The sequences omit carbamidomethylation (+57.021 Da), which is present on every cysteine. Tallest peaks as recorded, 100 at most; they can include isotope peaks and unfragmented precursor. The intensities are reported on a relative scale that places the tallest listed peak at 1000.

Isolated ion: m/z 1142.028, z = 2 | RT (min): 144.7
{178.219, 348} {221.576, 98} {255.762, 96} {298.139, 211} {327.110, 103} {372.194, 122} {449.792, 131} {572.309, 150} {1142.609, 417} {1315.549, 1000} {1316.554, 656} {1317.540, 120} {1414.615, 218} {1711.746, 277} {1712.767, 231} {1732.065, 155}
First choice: (-17.03)-QFLLSPAEVPNWYEFSGCR
ID confidence: 0.60
Competing matches: none found
Measured neutral mass: 2282.041 Da
Marked peaks: 1315.549 = y10+, 1414.615 = y11+, 1711.746 = y14+, 372.194 = b3+, 572.309 = b5+, 298.139 = int. PAE, 1316.554 = y10+ isotope

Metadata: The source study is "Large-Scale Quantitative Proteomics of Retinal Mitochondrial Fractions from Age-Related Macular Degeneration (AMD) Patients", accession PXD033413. Sampled organism(s): Homo sapiens. The sample: material: retinal pigment epithelium, organelle-enriched fraction; clinical group: no AMD (Minnesota Grading System stage 1). Digestion: trypsin. Measurements were performed with Orbitrap Fusion Lumos as the instrument.